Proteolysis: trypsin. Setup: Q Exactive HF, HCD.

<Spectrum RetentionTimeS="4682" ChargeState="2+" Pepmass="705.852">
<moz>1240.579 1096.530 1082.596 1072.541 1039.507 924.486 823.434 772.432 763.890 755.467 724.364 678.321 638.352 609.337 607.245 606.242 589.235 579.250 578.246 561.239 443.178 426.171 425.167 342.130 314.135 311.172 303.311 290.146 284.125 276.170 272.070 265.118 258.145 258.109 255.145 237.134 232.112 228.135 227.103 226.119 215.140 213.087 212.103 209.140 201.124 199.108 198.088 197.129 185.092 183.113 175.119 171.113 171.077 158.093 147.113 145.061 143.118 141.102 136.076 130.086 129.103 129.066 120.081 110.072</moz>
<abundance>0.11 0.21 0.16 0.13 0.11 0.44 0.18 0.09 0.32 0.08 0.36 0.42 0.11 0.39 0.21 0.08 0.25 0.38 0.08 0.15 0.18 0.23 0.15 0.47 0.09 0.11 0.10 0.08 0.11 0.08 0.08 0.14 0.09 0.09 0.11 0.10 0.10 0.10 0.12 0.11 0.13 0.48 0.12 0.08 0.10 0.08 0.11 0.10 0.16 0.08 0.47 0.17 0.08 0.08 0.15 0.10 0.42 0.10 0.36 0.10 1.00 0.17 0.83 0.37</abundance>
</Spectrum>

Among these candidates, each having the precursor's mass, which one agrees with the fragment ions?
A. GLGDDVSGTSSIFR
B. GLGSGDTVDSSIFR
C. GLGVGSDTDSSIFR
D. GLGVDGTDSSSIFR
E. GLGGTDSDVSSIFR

GLGSGDTVDSSIFR, listed as B. How many b and y ions match? 5 for A, 10 for B, 6 for C, 5 for D and 6 for E.

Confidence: 99%
Annotation: y1 175.119 | y5 609.337 | y6 724.364 | y7 823.434 | y8 924.486 | y9 1039.507 | y10 1096.530 | y12 1240.579 | b2 171.113 | b3 228.135 | y1-NH3 158.093 | a2 143.118 | internal LGS 258.145 | imm(F) 120.081